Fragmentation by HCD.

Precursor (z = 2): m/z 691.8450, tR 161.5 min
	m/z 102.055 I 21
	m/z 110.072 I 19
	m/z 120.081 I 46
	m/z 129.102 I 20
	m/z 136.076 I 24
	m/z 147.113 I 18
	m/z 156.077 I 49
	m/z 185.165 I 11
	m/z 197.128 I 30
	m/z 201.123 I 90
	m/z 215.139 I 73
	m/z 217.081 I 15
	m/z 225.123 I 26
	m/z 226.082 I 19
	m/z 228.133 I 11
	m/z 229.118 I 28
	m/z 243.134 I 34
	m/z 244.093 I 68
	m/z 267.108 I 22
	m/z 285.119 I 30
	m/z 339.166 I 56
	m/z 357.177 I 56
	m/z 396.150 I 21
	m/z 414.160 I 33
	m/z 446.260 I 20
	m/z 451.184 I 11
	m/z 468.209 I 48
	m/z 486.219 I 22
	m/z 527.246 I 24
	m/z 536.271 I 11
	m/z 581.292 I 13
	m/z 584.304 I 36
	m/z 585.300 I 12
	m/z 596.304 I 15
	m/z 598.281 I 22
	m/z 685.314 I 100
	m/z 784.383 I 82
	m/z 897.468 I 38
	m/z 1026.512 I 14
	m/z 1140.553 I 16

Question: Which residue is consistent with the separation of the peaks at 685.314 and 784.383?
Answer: The peaks are 99.069 apart, matching valine (V) with residue mass 99.068.

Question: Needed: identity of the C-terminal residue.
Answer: That is histidine (H).

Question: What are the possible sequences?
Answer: ELNELVSAIEEH (99%)

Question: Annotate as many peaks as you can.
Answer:
- a1, 102.06
- H immonium, 110.07
- y1, 156.08
- a2, 215.14
- b2-H2O, 225.12
- int NE-H2O, 226.08
- int LN, 228.13
- b2, 243.13
- int NE, 244.09
- y2-H2O, 267.11
- y2, 285.12
- b3-H2O, 339.17
- b3, 357.18
- y3-H2O, 396.15
- y3, 414.16
- b4-H2O, 468.21
- b4, 486.22
- y4, 527.25
- b5-H2O, 581.29
- y5, 598.28
- y6, 685.31
- y7, 784.38
- y8, 897.47
- y9, 1026.51
- y10, 1140.55

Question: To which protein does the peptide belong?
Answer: Phosphopentomutase (PGM2, Q96G03), residues 587 to 598.

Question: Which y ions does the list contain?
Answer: y1, y2, y3, y4, y5, y6, y7, y8, y9 and y10.

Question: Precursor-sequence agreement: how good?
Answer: Calculation gives m/z 691.8435, hence an error of +2.1 ppm.